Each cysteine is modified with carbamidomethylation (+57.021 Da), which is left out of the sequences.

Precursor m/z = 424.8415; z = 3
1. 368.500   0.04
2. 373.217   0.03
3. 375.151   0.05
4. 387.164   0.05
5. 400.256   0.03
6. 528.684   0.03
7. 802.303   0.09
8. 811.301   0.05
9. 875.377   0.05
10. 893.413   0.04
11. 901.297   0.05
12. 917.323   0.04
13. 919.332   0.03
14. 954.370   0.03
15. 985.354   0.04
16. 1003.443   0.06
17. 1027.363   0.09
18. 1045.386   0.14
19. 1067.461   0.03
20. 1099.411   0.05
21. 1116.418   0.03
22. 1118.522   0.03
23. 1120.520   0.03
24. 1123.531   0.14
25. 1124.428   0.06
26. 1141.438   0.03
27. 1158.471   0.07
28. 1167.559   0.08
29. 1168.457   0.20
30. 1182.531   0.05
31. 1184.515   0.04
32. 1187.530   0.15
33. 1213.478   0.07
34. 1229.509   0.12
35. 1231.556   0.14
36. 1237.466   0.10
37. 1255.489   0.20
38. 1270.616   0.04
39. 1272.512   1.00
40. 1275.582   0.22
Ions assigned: y7 at 917.32, y8 at 1045.39, y9 at 1158.47, y8-H2O at 1027.36, y9-NH3 at 1141.44, precursor at 1272.51
Potential peptides: {"NLQDAMQVCR with a calcium ion in place of two protons (+37.947 Da); the site is not settled": "40%"}

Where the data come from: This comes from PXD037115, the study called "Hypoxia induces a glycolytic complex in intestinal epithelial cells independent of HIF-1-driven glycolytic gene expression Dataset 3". Taxon: Homo sapiens. Sample conditions: strain: Caco-2; material: cells. Enzymatic digestion was performed using trypsin. Spectra from Q Exactive. Peaks come from MaxQuant's processed lists, in which most multiply charged fragments are given as 1+.